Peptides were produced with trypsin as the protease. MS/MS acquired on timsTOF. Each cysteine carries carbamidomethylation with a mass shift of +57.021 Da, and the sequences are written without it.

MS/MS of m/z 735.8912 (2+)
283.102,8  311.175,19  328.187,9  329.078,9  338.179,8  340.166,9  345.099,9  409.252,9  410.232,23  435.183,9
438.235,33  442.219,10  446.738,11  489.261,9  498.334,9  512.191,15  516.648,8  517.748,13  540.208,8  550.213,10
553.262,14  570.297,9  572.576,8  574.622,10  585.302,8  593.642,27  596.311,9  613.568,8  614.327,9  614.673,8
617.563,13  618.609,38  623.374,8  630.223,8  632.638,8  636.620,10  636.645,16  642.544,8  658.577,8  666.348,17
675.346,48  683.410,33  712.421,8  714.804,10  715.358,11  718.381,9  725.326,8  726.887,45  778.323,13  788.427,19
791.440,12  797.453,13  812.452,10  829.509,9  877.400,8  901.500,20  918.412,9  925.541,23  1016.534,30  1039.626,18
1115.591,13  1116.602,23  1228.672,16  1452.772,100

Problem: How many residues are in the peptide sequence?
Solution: Number of residues: 14.

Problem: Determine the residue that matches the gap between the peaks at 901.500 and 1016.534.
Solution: The two peaks differ by 115.034; this matches aspartate (D), residue mass 115.027.

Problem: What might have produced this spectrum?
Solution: {"QGGLVDLLWDGGLK": 0.99}

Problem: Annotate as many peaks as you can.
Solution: y5 at 489.261, y6 at 675.346, y7 at 788.427, y8 at 901.500, y9 at 1016.534, y10 at 1115.591, y11 at 1228.672, b6 at 570.297, b4-H2O at 338.179, b5-NH3 at 438.235, b6-NH3 at 553.262, b7-NH3 at 666.348, prec-H2O(2+) at 726.887

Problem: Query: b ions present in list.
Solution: b6.

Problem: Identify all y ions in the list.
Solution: y5, y6, y7, y8, y9, y10 and y11.